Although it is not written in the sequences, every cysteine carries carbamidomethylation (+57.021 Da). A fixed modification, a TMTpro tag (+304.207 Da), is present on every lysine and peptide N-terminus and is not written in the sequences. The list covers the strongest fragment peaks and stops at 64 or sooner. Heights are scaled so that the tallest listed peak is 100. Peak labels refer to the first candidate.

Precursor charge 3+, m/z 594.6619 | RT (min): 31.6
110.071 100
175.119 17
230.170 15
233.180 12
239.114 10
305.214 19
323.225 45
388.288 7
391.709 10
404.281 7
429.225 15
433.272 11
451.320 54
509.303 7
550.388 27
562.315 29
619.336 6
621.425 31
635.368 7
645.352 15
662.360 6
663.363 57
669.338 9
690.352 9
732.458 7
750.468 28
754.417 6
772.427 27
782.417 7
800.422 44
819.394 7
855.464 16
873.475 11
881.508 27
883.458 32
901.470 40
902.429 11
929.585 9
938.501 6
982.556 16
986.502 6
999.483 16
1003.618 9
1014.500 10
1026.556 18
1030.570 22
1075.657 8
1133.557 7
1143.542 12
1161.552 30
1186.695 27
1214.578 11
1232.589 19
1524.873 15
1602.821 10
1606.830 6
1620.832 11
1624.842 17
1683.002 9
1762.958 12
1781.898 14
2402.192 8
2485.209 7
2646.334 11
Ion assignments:
451.320  y1
550.388  y2
621.425  y3
750.468  y4
881.508  y5
982.556  y6
433.272  b1
562.315  b2
663.363  b3
800.422  b4
901.470  b5
1161.552  b7
1232.589  b8
732.458  y4-H2O
645.352  b3-H2O
782.417  b4-H2O
391.709  b4-H2O²⁺
883.458  b5-H2O
1014.500  b6-H2O
1143.542  b7-H2O
1214.578  b8-H2O
635.368  a3
772.427  a4
873.475  a5
1133.557  a7
239.114  internal-TH
110.071  Imm-H
305.214  whole tag
Proposed peptide: QETHTMEAVK
Certainty: confident, 99%
Modified residues: only the fixed ones
Molecular formula: C64[13C]14H130N16[15N]4O24S
Matched intensity: 62%
Bond coverage: 9 of 9
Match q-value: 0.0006
Species: Rattus norvegicus
Order taken from the database: none

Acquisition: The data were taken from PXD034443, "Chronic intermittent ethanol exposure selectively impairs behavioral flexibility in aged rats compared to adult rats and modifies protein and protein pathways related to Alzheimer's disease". Sample species: Rattus norvegicus. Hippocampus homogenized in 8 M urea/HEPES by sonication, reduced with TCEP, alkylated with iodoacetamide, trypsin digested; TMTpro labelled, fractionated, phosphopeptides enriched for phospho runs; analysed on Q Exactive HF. The sample: material: hippocampus; time: aged (70 weeks old at start); tmt mix: ethanol gavage and water gavage rats; fraction: 19. Enzyme used for proteolysis: trypsin. Recorded on Q Exactive HF.